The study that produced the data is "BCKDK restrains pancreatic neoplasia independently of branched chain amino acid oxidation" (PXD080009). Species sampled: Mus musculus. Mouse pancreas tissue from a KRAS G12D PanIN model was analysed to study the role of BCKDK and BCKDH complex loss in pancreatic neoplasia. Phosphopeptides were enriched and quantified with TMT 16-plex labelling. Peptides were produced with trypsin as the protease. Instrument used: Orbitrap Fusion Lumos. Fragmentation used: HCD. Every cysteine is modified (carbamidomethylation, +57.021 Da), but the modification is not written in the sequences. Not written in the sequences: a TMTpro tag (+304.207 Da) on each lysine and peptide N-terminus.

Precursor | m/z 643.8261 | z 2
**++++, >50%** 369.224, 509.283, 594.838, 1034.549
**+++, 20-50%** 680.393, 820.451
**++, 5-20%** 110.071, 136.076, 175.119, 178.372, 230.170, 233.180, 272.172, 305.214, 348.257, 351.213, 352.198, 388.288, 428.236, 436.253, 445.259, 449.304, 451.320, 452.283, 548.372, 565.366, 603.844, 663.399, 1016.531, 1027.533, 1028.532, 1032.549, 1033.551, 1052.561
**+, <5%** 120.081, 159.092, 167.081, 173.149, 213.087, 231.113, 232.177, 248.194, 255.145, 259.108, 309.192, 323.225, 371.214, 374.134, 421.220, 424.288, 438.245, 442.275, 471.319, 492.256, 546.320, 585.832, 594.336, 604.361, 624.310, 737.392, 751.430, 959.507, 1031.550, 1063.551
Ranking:
- FIDAS(ph)PPR: firm, 99%
Modified residues: phosphorylation on S5
Formula: C49[13C]7H89N12[15N]2O18P
Monoisotopic mass: 1285.6392 Da
Error: -1.2 ppm
Bond coverage: 7 of 7
Protein's organism: Mus musculus
Specificity: one end was not made by the enzyme
Identified fragments:
  175.119 y1
  272.172 y2
  369.224 y3
  452.283 b1
  565.366 b2
  680.393 b3
  751.430 b4
  255.145 y2-NH3
  351.213 y3-H2O
  352.198 y3-NH3
  438.245 y4-H3PO4
  509.283 y5-H3PO4
  624.310 y6-H3PO4
  737.392 y7-H3PO4
  820.451 b5-H3PO4
  424.288 a1
  594.838 p-H3PO4++
  120.081 immonium F
  305.214 cleaved tag